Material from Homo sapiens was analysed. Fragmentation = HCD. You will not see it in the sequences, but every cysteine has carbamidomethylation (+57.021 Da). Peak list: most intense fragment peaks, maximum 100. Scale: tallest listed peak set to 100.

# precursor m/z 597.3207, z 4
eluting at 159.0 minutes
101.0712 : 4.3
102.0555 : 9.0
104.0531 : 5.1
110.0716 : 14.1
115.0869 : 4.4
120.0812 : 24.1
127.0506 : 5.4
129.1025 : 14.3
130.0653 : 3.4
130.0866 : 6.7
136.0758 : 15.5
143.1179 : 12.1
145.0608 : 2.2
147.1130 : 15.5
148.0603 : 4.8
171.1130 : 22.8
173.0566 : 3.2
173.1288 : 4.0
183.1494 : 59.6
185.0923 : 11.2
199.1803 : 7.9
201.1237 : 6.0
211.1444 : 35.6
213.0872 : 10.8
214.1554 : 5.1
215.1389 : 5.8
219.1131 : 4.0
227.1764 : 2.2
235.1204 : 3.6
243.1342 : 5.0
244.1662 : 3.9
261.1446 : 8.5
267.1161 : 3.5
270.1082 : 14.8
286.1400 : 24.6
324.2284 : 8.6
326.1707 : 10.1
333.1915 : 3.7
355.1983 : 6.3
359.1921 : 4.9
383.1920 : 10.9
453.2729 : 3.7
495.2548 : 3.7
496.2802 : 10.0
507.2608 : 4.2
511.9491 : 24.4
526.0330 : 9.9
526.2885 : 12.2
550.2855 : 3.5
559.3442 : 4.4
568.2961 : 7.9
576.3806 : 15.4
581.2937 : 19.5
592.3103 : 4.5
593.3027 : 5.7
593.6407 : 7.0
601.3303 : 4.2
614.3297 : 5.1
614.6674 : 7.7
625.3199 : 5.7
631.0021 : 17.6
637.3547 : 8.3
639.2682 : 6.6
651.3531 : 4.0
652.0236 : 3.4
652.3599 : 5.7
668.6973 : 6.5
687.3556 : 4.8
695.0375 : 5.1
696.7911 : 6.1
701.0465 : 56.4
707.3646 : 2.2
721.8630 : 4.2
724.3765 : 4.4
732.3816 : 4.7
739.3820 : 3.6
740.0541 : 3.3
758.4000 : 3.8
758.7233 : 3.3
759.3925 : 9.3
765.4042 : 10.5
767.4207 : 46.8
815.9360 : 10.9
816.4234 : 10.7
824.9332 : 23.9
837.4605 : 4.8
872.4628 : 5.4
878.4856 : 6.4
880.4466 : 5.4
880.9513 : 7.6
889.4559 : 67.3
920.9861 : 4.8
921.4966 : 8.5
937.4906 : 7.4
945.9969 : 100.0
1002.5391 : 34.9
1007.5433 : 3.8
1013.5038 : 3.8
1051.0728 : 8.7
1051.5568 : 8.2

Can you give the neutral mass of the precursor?
The calculation (m/z − 1.00728) × 4 returns 2385.254 Da.

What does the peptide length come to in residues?
Peptide length = 21 residues.

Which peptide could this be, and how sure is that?
  IGDPLLEDTRMGPLINRPHLE [0.99]

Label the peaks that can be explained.
  946.00 y16++
  889.46 y15++
  183.15 int PL-CO
  701.05 y18+++
  767.42 y13++
  211.14 int PL
  1002.54 y17++
  286.14 b3+
  511.95 y13+++
  824.93 y14++
  171.11 b2+
  631.00 y16+++
  270.11 int GDP
  110.07 imm(H)
  526.29 y18++++ 13C
  143.12 a2+
  185.09 int DP-CO
  383.19 b4+
  815.94 y14-H2O++
  213.09 int DP
  816.42 y14-NH3++
  765.40 y6+
  326.17 int DPL
  496.28 b5+
  526.03 y18++++
  102.06 imm(E)
  1051.07 y18++
  324.23 int PLL
  261.14 y2+
  568.30 int PLLED
  199.18 int LL-CO
  880.95 y15-NH3++
  937.49 b17-H2O++
  593.64 y15+++ 13C
  668.70 y17+++
  878.49 y7+
  355.20 a4+
  593.30 y15+++
  880.45 y15-H2O++
  104.05 imm(M)
  243.13 y2-H2O+
  148.06 y1+
  651.35 y5+
  758.40 y20+++
  453.27 int PLLE
  495.25 y4+
  739.38 y19+++
  235.12 int PH
  550.29 y14+++
  173.06 int GD
  145.06 int GD-CO
  227.18 int LL